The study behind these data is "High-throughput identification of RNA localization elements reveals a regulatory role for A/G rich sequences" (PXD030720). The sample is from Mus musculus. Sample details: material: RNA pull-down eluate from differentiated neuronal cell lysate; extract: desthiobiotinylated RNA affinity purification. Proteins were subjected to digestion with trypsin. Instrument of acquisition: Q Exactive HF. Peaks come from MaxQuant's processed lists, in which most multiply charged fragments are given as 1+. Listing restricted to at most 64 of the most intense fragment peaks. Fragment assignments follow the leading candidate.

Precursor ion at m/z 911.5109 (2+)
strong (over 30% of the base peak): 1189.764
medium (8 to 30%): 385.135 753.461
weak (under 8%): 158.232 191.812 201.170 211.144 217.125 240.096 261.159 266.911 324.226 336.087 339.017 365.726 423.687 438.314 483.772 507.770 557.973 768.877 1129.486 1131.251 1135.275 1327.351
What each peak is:
| m/z | ion |
|---|---|
| 753.46 | y7+ |
| 1189.76 | y11+ |
| 385.14 | b4-H2O+ |
| 211.14 | internal-PL |
| 324.23 | internal-PLI |
Peptide: EESGMVPLIIPVSVPVR
Est. probability: 0.60
Could also be: something unlisted (0.40)
Precursor neutral mass: 1821.007 Da